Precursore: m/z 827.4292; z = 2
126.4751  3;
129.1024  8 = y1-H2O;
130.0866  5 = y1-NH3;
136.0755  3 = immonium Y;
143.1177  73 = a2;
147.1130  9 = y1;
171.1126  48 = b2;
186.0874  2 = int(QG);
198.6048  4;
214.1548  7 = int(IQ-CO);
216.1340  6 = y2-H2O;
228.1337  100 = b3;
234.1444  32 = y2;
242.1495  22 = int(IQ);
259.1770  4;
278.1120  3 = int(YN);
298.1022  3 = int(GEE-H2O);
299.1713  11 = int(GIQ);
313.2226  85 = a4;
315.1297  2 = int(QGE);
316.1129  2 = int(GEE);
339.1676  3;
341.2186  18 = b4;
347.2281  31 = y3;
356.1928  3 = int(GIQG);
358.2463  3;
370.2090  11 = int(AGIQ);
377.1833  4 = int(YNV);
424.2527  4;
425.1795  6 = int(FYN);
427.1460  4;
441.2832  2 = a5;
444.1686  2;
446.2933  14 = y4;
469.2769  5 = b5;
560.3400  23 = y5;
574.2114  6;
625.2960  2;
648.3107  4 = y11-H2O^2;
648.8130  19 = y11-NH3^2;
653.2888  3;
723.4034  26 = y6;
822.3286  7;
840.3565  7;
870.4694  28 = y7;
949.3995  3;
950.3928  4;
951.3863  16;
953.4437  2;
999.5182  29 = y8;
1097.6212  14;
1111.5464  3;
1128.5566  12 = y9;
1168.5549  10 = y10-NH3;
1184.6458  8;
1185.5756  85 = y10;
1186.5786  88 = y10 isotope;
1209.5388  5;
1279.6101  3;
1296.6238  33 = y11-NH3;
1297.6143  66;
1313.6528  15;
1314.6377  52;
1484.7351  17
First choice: VAGIQGEEFYNVLSK, 0.99
Mods: none; Error: +1.7 ppm; Matched intensity: 77%; Bond coverage: 13 of 14; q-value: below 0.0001; Protein match: Flavodoxin-like domain-containing protein (SMACR_00501, A0A8S8ZX84); Organism: Sordaria macrospora; Observed mass: 1652.844 Da

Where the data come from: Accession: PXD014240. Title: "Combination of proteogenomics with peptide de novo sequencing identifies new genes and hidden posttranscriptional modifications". Material from Sordaria macrospora was analysed. Experimental condition: strain: R19027 (wild type); genotype: wild type; genome: PRJNA391581; material: mycelium; time: 7 days; medium: BMM liquid medium; method: trypsin digestion, pH 8. Protein digestion was performed with trypsin.